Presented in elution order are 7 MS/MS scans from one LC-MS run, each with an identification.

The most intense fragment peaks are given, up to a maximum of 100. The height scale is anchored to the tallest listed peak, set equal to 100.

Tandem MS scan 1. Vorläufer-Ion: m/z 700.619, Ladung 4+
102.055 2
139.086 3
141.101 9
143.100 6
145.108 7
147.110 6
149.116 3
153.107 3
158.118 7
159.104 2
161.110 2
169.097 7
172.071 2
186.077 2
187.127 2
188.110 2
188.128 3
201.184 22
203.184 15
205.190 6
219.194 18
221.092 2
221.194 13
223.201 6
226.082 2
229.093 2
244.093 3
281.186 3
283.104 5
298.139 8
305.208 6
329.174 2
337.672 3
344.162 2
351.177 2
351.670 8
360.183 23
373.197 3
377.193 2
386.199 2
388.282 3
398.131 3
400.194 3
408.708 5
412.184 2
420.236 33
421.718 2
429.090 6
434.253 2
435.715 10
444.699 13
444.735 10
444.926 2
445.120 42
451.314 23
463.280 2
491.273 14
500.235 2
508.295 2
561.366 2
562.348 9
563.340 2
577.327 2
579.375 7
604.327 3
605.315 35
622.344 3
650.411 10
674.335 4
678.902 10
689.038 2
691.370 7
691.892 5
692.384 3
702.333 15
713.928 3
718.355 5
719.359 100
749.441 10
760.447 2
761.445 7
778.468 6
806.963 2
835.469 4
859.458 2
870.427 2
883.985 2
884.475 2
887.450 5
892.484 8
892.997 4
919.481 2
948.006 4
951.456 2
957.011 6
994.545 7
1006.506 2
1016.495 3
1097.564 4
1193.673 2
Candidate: [+304.2054]-DANNPAENGDAK[+304.2054]TDQAQK[+304.2054]
How sure: 0.99
Ions assigned: 102.055 [immonium E]; 141.101 [internal PA-CO]; 169.097 [internal PA]; 172.071 [internal NG]; 226.082 [internal EN-H2O]; 229.093 [internal NN]; 244.093 [internal EN]; 298.139 [internal PAE]; 305.208 [intact tag]; 412.184 [internal NPAE]; 420.236 [b1]; 451.314 [y1]; 463.280 [a2]; 491.273 [b2]; 561.366 [y2-H2O]; 562.348 [y2-NH3]; 577.327 [a3]; 579.375 [y2]; 605.315 [b3]; 650.411 [y3]; 691.370 [a4]; 692.384 [a4 isotope]; 702.333 [b4-NH3]; 713.928 [y7++]; 719.359 [b4]; 749.441 [y8++]; 761.445 [y4-NH3]; 778.468 [y4]; 806.963 [y9++]; 835.469 [y10++]; 859.458 [a6]; 870.427 [b6-NH3]; 883.985 [y11-NH3++]; 884.475 [y11-NH3++ isotope]; 887.450 [b6]; 892.484 [y11++]; 892.997 [y11++ isotope]; 948.006 [y12-H2O++]; 957.011 [y12++]; 994.545 [y6]; 1016.495 [b7]

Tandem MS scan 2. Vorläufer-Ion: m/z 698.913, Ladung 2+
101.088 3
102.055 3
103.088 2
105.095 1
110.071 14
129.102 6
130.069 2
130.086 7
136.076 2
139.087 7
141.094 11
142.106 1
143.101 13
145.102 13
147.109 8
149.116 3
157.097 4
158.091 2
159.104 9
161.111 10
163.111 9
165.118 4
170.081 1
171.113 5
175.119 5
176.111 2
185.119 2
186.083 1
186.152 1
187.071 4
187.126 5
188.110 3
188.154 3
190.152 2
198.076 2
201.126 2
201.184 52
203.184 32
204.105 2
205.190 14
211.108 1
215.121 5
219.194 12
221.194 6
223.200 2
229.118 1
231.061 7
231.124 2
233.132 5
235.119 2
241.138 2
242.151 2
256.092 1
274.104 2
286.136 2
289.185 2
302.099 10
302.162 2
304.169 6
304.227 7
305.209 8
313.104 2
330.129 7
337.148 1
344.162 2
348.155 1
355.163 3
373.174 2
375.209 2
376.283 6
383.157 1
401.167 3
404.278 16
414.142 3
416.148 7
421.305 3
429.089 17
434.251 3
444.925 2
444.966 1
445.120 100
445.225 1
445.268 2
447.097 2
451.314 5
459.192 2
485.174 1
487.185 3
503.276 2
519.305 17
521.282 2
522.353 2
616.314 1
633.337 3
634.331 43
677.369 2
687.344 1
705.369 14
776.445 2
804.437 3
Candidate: [+304.2054]-VDDAVAAK[+304.2054]
How sure: 0.99
Ions assigned: 305.209 [intact tag]; 376.283 [a1]; 404.278 [b1]; 451.314 [y1]; 519.305 [b2]; 522.353 [y2]; 634.331 [b3]; 677.369 [a4]; 705.369 [b4]; 776.445 [a5]; 804.437 [b5]

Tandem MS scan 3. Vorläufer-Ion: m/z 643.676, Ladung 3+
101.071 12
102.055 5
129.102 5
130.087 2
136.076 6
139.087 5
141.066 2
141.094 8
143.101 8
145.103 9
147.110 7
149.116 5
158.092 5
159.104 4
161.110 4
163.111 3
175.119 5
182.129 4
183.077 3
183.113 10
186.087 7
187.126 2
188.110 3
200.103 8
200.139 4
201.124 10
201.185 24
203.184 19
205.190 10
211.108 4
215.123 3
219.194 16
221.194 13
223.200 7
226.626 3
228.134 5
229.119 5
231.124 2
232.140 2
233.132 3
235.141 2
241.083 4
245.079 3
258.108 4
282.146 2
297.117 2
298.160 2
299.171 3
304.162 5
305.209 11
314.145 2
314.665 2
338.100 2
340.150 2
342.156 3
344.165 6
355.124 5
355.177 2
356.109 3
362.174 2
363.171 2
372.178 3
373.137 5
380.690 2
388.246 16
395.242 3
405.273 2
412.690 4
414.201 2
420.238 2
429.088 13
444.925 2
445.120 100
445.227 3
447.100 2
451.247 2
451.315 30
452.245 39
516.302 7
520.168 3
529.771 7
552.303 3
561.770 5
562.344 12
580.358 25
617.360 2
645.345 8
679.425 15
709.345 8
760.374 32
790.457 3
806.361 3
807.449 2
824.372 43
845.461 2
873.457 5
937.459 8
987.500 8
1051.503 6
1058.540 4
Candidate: [+304.2054]-M[+15.9949]QEDLNAQVEK[+304.2054]
How sure: 0.99
Ions assigned: 101.071 [immonium Q]; 102.055 [immonium E]; 299.171 [internal LNA]; 305.209 [intact tag]; 314.145 [internal NAQ]; 355.124 [internal QED-H2O]; 373.137 [internal QED]; 395.242 [y4-H2O++]; 414.201 [internal DLNA]; 451.315 [y1]; 452.245 [b1]; 516.302 [b2-CH4SO]; 552.303 [a2]; 562.344 [y2-H2O]; 580.358 [y2]; 645.345 [b3-CH4SO]; 679.425 [y3]; 709.345 [b3]; 760.374 [b4-CH4SO]; 790.457 [y4-NH3]; 806.361 [b4-H2O]; 824.372 [b4]; 873.457 [b5-CH4SO]; 937.459 [b5]; 987.500 [b6-CH4SO]; 1051.503 [b6]; 1058.540 [b7-CH4SO]

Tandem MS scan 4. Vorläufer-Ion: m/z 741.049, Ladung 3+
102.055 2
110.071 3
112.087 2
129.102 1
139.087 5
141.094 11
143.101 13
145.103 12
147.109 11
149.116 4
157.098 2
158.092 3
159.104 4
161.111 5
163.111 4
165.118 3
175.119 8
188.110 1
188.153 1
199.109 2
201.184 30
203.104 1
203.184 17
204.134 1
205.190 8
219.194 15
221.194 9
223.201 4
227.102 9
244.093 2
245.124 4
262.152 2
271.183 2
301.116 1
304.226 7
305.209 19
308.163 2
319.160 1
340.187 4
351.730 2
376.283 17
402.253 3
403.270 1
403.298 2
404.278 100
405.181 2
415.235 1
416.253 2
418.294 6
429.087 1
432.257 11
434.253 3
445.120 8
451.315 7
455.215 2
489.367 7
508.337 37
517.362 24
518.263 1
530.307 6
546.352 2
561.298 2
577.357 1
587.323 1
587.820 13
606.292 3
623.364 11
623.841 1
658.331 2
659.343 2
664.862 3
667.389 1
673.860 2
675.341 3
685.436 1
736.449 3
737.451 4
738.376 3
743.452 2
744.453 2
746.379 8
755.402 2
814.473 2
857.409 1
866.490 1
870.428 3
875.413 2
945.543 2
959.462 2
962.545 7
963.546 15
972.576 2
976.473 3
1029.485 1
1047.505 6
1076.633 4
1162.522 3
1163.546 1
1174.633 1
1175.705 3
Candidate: [+304.2054]-LQRELDDATEANEGLSR
How sure: 0.99
Ions assigned: 102.055 [immonium E]; 112.087 [immonium R-NH3]; 158.092 [y1-NH3]; 175.119 [y1]; 245.124 [y2-NH3]; 262.152 [y2]; 305.209 [intact tag]; 351.730 [b3++]; 415.235 [y4-NH3]; 416.253 [b4++]; 418.294 [b1]; 432.257 [y4]; 530.307 [b6++]; 546.352 [b2]; 561.298 [y5]; 587.820 [b7++]; 664.862 [b9-H2O++]; 673.860 [b9++]; 675.341 [y6]; 685.436 [b3-NH3]; 738.376 [b10++]; 746.379 [y7]; 814.473 [b4-NH3]; 857.409 [y8-H2O]; 875.413 [y8]; 976.473 [y9]; 1029.485 [y10-H2O]; 1047.505 [y10]; 1162.522 [y11]; 1174.633 [b7]

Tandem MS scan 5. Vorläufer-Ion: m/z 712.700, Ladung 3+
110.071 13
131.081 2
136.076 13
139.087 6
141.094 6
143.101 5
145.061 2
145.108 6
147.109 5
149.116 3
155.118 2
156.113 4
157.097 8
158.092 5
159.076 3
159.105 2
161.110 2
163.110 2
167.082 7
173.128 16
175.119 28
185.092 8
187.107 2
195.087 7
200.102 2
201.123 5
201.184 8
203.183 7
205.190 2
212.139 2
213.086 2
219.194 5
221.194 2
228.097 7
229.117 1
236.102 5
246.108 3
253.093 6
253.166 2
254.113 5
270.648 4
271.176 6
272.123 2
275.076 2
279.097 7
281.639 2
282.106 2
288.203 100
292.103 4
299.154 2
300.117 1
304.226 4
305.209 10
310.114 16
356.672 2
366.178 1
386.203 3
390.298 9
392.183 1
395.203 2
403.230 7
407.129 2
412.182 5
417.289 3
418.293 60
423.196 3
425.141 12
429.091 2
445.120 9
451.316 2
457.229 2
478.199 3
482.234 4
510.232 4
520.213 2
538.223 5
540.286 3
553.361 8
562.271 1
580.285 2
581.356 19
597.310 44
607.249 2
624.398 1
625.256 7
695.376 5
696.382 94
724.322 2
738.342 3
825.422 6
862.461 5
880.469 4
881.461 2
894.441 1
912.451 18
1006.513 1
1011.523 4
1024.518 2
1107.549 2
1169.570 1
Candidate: [+304.2054]-LYDPSSGTVSLDGHDIR
How sure: 0.99
Ions assigned: 110.071 [immonium H]; 131.081 [internal GT-CO]; 136.076 [immonium Y]; 145.061 [internal SG]; 157.097 [internal PS-CO]; 158.092 [y1-NH3]; 159.076 [internal GT]; 167.082 [internal PS-H2O]; 173.128 [internal TV-CO]; 175.119 [y1]; 185.092 [internal PS]; 187.107 [internal VS]; 195.087 [internal GH]; 201.123 [internal TV]; 213.086 [internal DP]; 228.097 [internal SGT-H2O]; 229.117 [internal LD]; 246.108 [internal SGT]; 253.093 [internal HD]; 254.113 [internal PSS-H2O]; 270.648 [y4++]; 271.176 [y2-NH3]; 272.123 [internal PSS]; 279.097 [internal YD]; 282.106 [internal DPS-H2O]; 288.203 [y2]; 299.154 [y5++]; 300.117 [internal DPS]; 305.209 [intact tag]; 310.114 [internal DGH]; 356.672 [y6++]; 366.178 [internal HDI]; 386.203 [y3-NH3]; 390.298 [a1]; 403.230 [y3]; 418.293 [b1]; 423.196 [internal LDGH]; 425.141 [internal DGHD]; 540.286 [y4]; 553.361 [a2]; 580.285 [y5-NH3]; 581.356 [b2]; 597.310 [y5]; 696.382 [b3]; 825.422 [y7]; 862.461 [b5-H2O]; 880.469 [b5]; 881.461 [b5 isotope]; 894.441 [y8-H2O]; 912.451 [y8]; 1006.513 [b7-H2O]; 1011.523 [y9]; 1024.518 [b7]; 1107.549 [b8-H2O]; 1169.570 [y11]

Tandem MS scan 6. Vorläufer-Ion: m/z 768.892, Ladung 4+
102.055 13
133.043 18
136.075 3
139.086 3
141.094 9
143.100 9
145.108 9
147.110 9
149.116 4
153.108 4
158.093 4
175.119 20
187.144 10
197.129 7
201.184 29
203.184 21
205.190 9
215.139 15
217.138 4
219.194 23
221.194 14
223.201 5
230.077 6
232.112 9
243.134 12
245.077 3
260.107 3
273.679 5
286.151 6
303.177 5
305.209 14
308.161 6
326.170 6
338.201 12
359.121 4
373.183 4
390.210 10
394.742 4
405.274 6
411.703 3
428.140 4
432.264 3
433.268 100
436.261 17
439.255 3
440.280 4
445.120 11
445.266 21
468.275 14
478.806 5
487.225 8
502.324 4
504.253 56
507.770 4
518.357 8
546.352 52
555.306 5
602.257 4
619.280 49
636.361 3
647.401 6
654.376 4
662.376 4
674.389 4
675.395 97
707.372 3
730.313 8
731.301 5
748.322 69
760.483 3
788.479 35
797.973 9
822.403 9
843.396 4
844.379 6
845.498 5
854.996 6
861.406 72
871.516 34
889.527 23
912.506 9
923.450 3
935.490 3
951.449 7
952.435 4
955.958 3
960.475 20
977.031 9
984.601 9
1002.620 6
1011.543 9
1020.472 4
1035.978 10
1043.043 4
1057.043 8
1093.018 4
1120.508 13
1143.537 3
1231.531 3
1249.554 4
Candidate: [+304.2054]-QIEITIC[+57.0215]K[+304.2054]NDEC[+57.0215]VLEDNSQR
How sure: 0.99
Ions assigned: 102.055 [immonium E]; 133.043 [immonium C(cam)]; 158.093 [y1-NH3]; 175.119 [y1]; 187.144 [internal IT-CO]; 197.129 [internal IT-H2O]; 215.139 [internal IT]; 230.077 [internal ND]; 232.112 [internal C[+57.0215]V-CO]; 243.134 [internal IE]; 245.077 [internal DE]; 260.107 [internal C[+57.0215]V]; 286.151 [y2-NH3]; 303.177 [y2]; 305.209 [intact tag]; 359.121 [internal NDE]; 373.183 [y3-NH3]; 390.210 [y3]; 405.274 [a1]; 433.268 [b1]; 487.225 [y4-NH3]; 504.253 [y4]; 518.357 [a2]; 546.352 [b2]; 602.257 [y5-NH3]; 619.280 [y5]; 647.401 [a3]; 662.376 [internal K[+304.2054]ND]; 675.395 [b3]; 707.372 [internal C[+57.0215]K[+304.2054]N]; 730.313 [y6-H2O]; 731.301 [y6-NH3]; 748.322 [y6]; 760.483 [a4]; 788.479 [b4]; 797.973 [b8++]; 822.403 [internal C[+57.0215]K[+304.2054]ND]; 843.396 [y7-H2O]; 844.379 [y7-NH3]; 854.996 [b9++]; 861.406 [y7]; 871.516 [b5-H2O]; 889.527 [b5]; 912.506 [b10++]; 955.958 [y13++]; 960.475 [y8]; 977.031 [b11++]; 984.601 [b6-H2O]; 1002.620 [b6]; 1035.978 [y14++]; 1057.043 [b12++]; 1120.508 [y9]; 1231.531 [y10-H2O]; 1249.554 [y10]

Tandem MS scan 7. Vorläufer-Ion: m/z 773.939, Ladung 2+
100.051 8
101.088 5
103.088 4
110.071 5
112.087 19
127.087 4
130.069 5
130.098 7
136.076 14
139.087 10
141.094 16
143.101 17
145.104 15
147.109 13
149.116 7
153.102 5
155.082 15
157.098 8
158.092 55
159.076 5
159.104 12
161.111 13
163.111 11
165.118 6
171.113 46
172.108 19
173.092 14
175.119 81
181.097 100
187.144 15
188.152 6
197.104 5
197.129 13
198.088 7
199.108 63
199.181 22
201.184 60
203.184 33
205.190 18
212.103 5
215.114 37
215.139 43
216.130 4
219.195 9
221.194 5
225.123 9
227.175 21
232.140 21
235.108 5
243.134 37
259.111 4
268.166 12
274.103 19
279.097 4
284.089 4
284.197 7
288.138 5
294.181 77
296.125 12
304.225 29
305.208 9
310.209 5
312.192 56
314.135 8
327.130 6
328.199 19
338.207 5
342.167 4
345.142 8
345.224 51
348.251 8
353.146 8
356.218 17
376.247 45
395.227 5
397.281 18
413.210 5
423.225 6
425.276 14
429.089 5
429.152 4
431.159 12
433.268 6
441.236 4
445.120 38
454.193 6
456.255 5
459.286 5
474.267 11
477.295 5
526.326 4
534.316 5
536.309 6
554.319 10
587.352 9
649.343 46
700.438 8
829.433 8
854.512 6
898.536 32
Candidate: [+304.2054]-ATGDPTLLELGR
How sure: 0.99
Ions assigned: 112.087 [immonium R-NH3]; 158.092 [y1-NH3]; 175.119 [y1]; 215.114 [y2-NH3]; 232.140 [y2]; 274.103 [internal TGD]; 294.181 [internal PTL-H2O]; 296.125 [internal DPT-H2O]; 305.208 [intact tag]; 312.192 [internal PTL]; 314.135 [internal DPT]; 328.199 [y3-NH3]; 338.207 [internal LLE-H2O]; 345.224 [y3]; 348.251 [a1]; 356.218 [internal LLE]; 376.247 [b1]; 425.276 [internal PTLL]; 456.255 [y4-H2O]; 459.286 [b2-H2O]; 474.267 [y4]; 477.295 [b2]; 534.316 [b3]; 554.319 [internal PTLLE]; 587.352 [y5]; 649.343 [b4]; 700.438 [y6]; 829.433 [b6-H2O]; 898.536 [y8]

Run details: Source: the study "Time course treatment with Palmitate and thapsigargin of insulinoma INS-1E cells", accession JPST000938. Organism of origin: Rattus rattus. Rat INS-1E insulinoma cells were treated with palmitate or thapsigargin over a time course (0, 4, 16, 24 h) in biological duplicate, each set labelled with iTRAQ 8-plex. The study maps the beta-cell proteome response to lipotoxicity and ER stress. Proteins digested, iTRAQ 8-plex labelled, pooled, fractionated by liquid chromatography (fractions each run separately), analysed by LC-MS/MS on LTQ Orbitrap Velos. Sample conditions: material: INS-1E insulinoma cells; strain: INS-1E. Digestion: trypsin. MS2 spectra: HCD, acquired on LTQ Orbitrap Velos.